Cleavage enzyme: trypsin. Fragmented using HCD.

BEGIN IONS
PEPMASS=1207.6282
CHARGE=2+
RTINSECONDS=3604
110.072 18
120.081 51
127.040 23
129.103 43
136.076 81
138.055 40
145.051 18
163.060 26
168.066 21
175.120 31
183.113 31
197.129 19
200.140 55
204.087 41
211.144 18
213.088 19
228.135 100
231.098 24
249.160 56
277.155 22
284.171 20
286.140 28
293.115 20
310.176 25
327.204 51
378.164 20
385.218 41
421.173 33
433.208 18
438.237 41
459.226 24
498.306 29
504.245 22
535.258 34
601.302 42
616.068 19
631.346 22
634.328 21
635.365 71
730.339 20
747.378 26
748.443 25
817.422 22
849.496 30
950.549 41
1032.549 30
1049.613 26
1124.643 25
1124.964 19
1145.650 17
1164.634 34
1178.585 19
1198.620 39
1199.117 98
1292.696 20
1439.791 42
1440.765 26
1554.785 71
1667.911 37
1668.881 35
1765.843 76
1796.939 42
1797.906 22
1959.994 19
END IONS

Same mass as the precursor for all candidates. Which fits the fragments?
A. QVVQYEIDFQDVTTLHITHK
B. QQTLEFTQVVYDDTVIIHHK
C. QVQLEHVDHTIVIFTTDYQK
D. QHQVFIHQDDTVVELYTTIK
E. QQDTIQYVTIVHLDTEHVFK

The answer is QVVQYEIDFQDVTTLHITHK, option A. Matched b and y ions stand at 17 for A, 2 for B, 2 for C, 0 for D and 0 for E.

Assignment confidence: very high, 99%
Peak labels: 284.171 -> y(2), 385.218 -> y(3), 498.306 -> y(4), 635.365 -> y(5), 748.443 -> y(6), 849.496 -> y(7), 950.549 -> y(8), 1049.613 -> y(9), 1164.634 -> y(10), 1292.696 -> y(11), 1439.791 -> y(12), 1554.785 -> y(13), 1796.939 -> y(15), 1959.994 -> y(16), 228.135 -> b(2), 327.204 -> b(3), 747.378 -> b(6), 129.103 -> y(1)-H2O, 310.176 -> b(3)-NH3, 438.237 -> b(4)-NH3, 601.302 -> b(5)-NH3, 730.339 -> b(6)-NH3, 200.140 -> a(2), 1198.620 -> precursor-H2O++, 1199.117 -> precursor-NH3++, 293.115 -> int YE, 421.173 -> int QYE, 504.245 -> int IDFQ, 110.072 -> immonium H, 120.081 -> immonium F, 136.076 -> immonium Y